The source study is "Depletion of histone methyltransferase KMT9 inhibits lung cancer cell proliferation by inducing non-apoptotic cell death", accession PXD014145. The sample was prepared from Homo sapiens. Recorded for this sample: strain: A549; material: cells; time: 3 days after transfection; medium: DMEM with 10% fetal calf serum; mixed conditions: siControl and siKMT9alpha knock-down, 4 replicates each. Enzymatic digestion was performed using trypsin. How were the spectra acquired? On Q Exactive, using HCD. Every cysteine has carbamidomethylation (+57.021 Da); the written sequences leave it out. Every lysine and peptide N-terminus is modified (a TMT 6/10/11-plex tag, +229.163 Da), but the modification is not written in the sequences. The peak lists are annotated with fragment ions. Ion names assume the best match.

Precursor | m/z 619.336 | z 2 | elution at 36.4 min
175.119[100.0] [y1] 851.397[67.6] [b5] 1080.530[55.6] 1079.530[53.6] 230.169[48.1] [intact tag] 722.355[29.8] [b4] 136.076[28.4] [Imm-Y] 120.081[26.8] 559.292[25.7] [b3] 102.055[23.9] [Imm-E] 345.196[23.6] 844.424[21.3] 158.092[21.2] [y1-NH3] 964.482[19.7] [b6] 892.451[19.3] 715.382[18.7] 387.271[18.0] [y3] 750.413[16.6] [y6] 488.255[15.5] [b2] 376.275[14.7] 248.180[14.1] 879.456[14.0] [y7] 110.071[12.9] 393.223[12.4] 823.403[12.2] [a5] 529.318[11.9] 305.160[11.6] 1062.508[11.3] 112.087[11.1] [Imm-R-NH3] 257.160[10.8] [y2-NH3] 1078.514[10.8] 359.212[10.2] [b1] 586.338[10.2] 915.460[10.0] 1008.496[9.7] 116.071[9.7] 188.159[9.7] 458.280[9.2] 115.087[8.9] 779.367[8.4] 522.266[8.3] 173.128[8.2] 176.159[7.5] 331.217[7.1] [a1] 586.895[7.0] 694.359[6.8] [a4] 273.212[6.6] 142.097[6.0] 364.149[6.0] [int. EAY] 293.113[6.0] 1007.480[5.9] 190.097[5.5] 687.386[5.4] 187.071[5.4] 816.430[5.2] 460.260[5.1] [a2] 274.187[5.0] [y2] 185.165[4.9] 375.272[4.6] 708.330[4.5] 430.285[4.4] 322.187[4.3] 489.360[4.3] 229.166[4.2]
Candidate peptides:
1) EEAYELVR 99%
Elemental formula: C52[13C]4H89N12[15N]O18
Intensity explained: 50%
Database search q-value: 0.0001
Observed mass: 1236.657 Da
Residues whose order the peaks leave open: none